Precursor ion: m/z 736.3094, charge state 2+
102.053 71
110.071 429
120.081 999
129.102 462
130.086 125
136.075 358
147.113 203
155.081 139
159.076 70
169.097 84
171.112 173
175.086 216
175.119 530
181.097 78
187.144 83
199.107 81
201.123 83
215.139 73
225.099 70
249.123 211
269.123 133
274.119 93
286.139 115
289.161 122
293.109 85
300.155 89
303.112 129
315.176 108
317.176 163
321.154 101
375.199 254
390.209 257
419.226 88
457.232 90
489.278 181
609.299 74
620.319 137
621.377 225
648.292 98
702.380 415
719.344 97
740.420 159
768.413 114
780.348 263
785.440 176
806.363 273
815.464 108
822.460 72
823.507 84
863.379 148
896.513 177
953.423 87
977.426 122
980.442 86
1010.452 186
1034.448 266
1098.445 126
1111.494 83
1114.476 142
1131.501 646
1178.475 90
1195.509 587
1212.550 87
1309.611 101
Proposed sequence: FEPGNM(ox)C(cam)MVTGGR
ID confidence: 99%
Mass error: -0.8 ppm; Explained intensity: 40%; Bond coverage: 8 of 12; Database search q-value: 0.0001; Observed mass: 1470.604 Da; Order taken from the database: F1-E2, G4-M6
Fragment annotation:
102.053 71 none
110.071 429 none
120.081 999 imm F
129.102 462 none
130.086 125 none
136.075 358 none
147.113 203 none
155.081 139 none
159.076 70 none
169.097 84 none
171.112 173 none
175.086 216 none
175.119 530 y1
181.097 78 none
187.144 83 none
199.107 81 none
201.123 83 none
215.139 73 none
225.099 70 none
249.123 211 a2
269.123 133 int. PGN
274.119 93 none
286.139 115 none
289.161 122 y3
293.109 85 none
300.155 89 none
303.112 129 none
315.176 108 none
317.176 163 none
321.154 101 none
375.199 254 none
390.209 257 y4
419.226 88 none
457.232 90 none
489.278 181 y5
609.299 74 none
620.319 137 y6
621.377 225 none
648.292 98 none
702.380 415 none
719.344 97 none
740.420 159 none
768.413 114 none
780.348 263 y7
785.440 176 none
806.363 273 none
815.464 108 none
822.460 72 none
823.507 84 none
863.379 148 none
896.513 177 none
953.423 87 none
977.426 122 y9-CH4SO
980.442 86 none
1010.452 186 none
1034.448 266 y10-CH4SO
1098.445 126 y10
1111.494 83 none
1114.476 142 none
1131.501 646 y11-CH4SO
1178.475 90 y11-NH3
1195.509 587 y11
1212.550 87 none
1309.611 101 none
Likely also present: HYRPTIKPTTGFSASADAER, charge 3, m/z 735.71; its peaks: y3 375.199; b3 457.232; y6 648.292; b6 768.413; y8 806.363; b7 896.513; y10 1010.452; y11 1111.494; y12 1212.550

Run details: Sample species: Schistosoma mansoni. The digestion used trypsin.